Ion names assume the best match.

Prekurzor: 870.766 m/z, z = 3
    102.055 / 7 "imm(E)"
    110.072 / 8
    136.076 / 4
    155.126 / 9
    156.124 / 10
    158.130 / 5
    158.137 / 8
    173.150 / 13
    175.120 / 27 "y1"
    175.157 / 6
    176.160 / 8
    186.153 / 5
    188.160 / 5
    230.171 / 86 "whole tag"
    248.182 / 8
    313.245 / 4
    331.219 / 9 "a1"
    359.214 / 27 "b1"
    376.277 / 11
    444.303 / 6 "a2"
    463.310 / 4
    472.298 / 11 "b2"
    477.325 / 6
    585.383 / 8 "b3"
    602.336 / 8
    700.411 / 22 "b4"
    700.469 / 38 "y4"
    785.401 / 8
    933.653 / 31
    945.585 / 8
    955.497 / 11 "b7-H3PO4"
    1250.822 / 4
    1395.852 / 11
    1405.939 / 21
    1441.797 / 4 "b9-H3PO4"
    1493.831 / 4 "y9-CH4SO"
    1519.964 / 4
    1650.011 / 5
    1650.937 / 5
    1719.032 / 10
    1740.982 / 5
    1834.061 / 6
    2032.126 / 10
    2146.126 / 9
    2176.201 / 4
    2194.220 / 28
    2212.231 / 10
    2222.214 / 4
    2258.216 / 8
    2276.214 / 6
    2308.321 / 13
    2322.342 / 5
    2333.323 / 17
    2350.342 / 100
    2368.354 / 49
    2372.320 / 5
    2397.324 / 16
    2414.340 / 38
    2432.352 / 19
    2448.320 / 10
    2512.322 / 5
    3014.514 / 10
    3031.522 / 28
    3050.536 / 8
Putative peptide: [+229.1629]-EIIDAS[+79.9663]DK[+229.1629]EGM[+15.9949]S[+79.9663]PAK[+229.1629]R (very high)
Calculated mass: 2609.2782 Da; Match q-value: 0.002; From protein: Serine/threonine-protein kinase PRP4 homolog (PRP4K, Q13523); Position in protein: 82-97; Taxon: Homo sapiens; Order taken from the database: A5-S12, P13-K15

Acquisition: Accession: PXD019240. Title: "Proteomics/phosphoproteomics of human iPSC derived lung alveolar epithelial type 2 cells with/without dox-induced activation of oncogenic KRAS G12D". Sample source (organism): Homo sapiens. Conditions of this sample: strain: iPSC line with NKX2-1 GFP and SFTPC tdTomato reporters; material: iPSC-derived alveolar epithelial type 2 cells; genotype: doxycycline-inducible KRAS G12D in AAVS1; extract: phosphopeptide enrichment; tmt mix: doxycycline vs vehicle. Digestion protease: trypsin. These spectra were measured on Q Exactive HF-X. Note that fragments of known charge are reported as if singly charged.